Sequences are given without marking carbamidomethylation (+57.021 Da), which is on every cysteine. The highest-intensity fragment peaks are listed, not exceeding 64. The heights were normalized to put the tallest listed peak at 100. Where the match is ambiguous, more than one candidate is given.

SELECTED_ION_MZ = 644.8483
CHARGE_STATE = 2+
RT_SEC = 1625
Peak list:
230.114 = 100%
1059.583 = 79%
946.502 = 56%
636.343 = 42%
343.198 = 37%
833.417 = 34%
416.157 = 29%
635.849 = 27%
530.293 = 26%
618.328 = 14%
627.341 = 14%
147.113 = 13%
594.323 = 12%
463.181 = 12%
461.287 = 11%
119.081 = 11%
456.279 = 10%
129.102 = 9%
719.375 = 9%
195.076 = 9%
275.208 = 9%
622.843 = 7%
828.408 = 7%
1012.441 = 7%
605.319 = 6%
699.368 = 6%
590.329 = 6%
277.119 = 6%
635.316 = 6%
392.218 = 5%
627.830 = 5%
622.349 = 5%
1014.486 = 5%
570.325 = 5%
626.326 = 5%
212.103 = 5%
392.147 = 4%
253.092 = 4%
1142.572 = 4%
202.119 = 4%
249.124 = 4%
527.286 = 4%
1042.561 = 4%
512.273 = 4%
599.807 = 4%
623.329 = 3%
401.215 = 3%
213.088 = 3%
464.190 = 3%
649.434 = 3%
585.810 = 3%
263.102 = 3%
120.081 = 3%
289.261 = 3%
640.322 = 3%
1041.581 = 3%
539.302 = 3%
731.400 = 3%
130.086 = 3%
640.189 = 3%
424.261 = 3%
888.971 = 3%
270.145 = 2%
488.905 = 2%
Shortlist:
  TQILNEEWKK: near certain
Mods: none | Monoisotopic mass: 1287.6823 Da | Precursor error: -0.2 ppm | Share of listed intensity explained: 72% | Precursor neutral mass: 1287.682 Da
Fragment ions: 129.102 = y1-18 | 130.086 = y1-17 | 147.113 = y1 | 202.119 = a2 | 212.103 = b2-18 | 213.088 = b2-17 | 230.114 = b2 | 275.208 = y2 | 343.198 = b3 | 456.279 = b4 | 461.287 = y3 | 530.293 = y8(2+) | 570.325 = b5 | 585.810 = y9-17(2+) | 590.329 = y4 | 594.323 = y9(2+) | 635.849 = precursor-18(2+) | 636.343 = precursor-17(2+) | 699.368 = b6 | 719.375 = y5 | 828.408 = b7 | 833.417 = y6 | 946.502 = y7 | 1014.486 = b8 | 1041.581 = y8-18 | 1042.561 = y8-17 | 1059.583 = y8 | 1142.572 = b9

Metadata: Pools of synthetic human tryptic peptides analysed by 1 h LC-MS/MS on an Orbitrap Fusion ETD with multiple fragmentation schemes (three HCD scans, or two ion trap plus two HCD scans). Experimental condition: run type: standard. The spectra were recorded with HCD fragmentation. These are synthetic peptides, not a digest.